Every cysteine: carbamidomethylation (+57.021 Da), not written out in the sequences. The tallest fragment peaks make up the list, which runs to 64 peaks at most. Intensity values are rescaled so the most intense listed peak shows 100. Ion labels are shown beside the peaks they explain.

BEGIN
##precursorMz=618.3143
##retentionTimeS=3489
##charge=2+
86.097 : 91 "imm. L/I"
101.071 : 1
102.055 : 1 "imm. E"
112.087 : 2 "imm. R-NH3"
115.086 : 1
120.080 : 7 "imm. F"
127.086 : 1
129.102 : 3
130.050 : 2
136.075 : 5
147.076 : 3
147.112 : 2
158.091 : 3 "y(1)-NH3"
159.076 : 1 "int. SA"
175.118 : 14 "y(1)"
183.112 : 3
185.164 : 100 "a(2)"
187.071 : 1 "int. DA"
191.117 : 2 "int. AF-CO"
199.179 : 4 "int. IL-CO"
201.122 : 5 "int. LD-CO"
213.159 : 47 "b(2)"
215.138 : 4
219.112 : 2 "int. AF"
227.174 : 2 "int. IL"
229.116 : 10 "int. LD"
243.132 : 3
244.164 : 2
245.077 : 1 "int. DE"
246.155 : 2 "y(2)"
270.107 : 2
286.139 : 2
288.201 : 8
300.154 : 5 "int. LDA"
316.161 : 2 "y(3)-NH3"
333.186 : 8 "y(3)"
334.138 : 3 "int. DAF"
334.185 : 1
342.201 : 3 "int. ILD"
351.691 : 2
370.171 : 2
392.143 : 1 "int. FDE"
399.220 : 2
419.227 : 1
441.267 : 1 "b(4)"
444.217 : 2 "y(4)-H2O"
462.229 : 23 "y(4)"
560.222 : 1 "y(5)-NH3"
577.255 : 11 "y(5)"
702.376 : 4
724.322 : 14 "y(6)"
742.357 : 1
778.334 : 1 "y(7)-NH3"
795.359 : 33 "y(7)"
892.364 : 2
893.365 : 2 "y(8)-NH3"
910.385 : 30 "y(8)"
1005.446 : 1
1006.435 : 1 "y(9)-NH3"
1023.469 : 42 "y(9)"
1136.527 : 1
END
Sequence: VILDAFDESAR, high
Molecular formula: C54H86N14O19
Theoretical neutral mass: 1234.6194 Da
Mass error: -4.3 ppm
Explained intensity: 89%
Species: Nitrospira moscoviensis

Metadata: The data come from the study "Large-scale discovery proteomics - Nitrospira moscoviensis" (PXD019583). The sample analysed here came from Nitrospira moscoviensis. Sample conditions: run type: fraction series; strain: M-1; genome: NZ_CP011801.1; material: cells; medium: NOB mineral salts medium with nitrite; setting: membrane bioreactor, steady state; extract: soluble protein fraction, high pH reversed-phase fractionated; fraction: high pH fraction 3. The digest was prepared with trypsin. Run on Q Exactive.